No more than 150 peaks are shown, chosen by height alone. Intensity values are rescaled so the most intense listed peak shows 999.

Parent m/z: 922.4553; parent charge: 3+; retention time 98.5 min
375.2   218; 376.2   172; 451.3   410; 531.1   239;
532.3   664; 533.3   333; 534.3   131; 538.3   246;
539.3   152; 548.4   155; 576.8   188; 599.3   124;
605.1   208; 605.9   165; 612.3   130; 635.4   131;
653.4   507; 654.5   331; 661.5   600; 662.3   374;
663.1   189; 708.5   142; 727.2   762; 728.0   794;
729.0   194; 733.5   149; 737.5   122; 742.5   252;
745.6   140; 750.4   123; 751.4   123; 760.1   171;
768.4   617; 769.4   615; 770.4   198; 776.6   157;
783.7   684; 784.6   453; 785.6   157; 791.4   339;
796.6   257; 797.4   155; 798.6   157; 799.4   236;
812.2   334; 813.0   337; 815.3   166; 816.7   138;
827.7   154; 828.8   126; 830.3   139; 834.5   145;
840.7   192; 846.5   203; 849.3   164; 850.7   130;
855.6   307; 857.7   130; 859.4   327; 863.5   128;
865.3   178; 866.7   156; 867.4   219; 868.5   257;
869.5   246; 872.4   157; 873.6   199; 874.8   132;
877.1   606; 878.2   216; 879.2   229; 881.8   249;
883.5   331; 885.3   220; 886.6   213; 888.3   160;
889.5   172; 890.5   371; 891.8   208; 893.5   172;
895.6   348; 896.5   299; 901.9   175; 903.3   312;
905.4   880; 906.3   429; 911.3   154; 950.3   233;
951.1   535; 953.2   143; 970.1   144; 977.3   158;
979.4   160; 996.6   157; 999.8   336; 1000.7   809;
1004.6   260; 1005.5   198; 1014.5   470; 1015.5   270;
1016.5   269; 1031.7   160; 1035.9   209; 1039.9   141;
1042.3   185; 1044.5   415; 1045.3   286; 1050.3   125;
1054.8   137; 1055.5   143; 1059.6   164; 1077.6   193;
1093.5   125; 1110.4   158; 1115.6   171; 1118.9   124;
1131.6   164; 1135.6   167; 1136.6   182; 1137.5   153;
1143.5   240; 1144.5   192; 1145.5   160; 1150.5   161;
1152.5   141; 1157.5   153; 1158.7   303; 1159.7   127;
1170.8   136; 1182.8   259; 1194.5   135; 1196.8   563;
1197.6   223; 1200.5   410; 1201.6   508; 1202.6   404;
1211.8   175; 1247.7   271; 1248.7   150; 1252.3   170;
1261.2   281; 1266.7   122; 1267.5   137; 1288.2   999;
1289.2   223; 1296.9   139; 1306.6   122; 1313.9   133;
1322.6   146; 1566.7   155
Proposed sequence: (tmtpro)-AGVPM(ox)EVM(ox)GLMLGEFVDDYTVR 75% or (tmtpro)-AGVPM(ox)EVMGLM(ox)LGEFVDDYTVR 20%
Protein's organism: Homo sapiens
Neutral mass: 2764.344 Da
Peak labels under the best match: 375.2 y3 +TVR, 538.3 y4 +Y, 653.4 y5 +D, 768.4 y6 +D, 867.4 y7 +V, 1014.5 y8 +F, 1143.5 y9 +E, 1200.5 y10 +G, 532.3 b3 +(tmtpro)-AGV, 905.4 b6 +PM(ox)E, 1004.6 b7 +V, 727.2 b11++, 783.7 b12++ +L, 812.2 b13++ +G, 999.8 b16++ +EFV, 750.4 y6-H2O, 906.3 b6 13C, 1005.5 b7 13C, 1015.5 y8 13C, 1144.5 y9 13C

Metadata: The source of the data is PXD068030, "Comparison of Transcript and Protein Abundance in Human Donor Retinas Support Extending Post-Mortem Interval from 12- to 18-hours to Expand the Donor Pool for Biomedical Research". Sample origin: Homo sapiens. Sample conditions: material: retina (macular punch inferior to fovea); mixed in multiplex: post-mortem interval 12 h and 18 h, 7 donors; fraction: high pH fraction 24% acetonitrile. Proteins were digested with trypsin. The peptide ions were fragmented by CID; the mass spectrometer was Orbitrap Eclipse. Low-resolution MS/MS; allow 0.5 m/z on fragment masses.